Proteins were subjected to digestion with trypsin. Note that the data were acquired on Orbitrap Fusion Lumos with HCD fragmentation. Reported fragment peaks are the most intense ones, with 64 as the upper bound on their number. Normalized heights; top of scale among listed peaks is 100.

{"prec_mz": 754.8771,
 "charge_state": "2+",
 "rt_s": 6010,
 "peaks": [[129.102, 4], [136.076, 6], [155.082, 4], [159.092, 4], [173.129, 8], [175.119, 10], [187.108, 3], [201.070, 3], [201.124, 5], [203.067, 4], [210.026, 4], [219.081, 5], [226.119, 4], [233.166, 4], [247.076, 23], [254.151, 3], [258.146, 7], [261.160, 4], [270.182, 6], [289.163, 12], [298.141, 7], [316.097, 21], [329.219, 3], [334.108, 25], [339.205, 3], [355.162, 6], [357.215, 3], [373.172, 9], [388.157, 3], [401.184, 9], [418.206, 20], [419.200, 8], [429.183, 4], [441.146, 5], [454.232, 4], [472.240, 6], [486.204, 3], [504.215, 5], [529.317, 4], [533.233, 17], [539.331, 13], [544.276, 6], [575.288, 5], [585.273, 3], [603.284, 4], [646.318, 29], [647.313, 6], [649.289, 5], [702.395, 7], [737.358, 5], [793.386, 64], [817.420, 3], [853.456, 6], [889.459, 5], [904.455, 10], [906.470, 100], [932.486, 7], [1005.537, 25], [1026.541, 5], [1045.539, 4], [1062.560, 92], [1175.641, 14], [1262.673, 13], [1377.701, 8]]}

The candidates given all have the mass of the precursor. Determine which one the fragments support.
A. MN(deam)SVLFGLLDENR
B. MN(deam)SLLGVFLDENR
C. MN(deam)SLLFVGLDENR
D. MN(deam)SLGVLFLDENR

D, that is, MN(deam)SLGVLFLDENR. Count the b and y ions that match: 10 for A, 12 for B, 11 for C and 16 for D.

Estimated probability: 0.99
Peak annotations: internal SL-CO (173.129); y1+ (175.119); internal SL (201.124); internal N(deam)S (203.067); a2+ (219.081); internal LF-CO (233.166); b2+ (247.076); internal SLG (258.146); internal LF (261.160); internal LGV (270.182); y2+ (289.163); b3-H2O+ (316.097); b3+ (334.108); internal SLGV (357.215); internal N(deam)SLG (373.172); y3+ (418.206); b4-H2O+ (429.183); b5-H2O+ (486.204); b5+ (504.215); y4+ (533.233); a6+ (575.288); b6-H2O+ (585.273); b6+ (603.284); y5+ (646.318); y6+ (793.386); y7+ (906.470); y8+ (1005.537); y9-NH3+ (1045.539); y9+ (1062.560); y10+ (1175.641); y11+ (1262.673); y12+ (1377.701)